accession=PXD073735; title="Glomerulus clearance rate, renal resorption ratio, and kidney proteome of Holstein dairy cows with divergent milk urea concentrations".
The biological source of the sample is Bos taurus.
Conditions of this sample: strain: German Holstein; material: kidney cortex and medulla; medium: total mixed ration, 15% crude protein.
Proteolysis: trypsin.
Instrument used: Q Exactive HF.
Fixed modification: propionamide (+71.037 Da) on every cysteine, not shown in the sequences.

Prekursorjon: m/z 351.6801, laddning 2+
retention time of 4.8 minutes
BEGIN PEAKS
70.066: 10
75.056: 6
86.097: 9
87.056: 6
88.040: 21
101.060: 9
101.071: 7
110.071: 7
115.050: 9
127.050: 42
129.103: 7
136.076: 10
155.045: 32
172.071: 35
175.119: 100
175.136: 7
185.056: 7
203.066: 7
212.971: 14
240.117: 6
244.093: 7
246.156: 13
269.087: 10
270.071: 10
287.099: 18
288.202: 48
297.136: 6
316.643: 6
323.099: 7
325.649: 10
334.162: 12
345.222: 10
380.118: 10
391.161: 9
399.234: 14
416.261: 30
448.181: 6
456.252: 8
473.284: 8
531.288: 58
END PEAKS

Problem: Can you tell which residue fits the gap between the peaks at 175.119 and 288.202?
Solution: The gap comes to 113.083. The residue that fits is leucine or isoleucine (L/I), residue mass 113.084.

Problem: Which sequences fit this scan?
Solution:
* GNDGALR - high, 85%
* other - very low, 15%

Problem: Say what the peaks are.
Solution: 175.12 is y1 | 288.20 is y2 | 416.26 is y4 | 531.29 is y5 | 172.07 is b2 | 287.10 is b3 | 399.23 is y4-NH3 | 155.05 is b2-NH3 | 269.09 is b3-H2O | 270.07 is b3-NH3 | 244.09 is internal DGA | 86.10 is imm(L/I) | 87.06 is imm(N) | 88.04 is imm(D)

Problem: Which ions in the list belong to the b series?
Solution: b2 and b3.

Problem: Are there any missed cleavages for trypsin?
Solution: Count: 0.

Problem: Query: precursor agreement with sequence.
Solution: The mass error is 0.0 ppm, as the calculated m/z is 351.6801.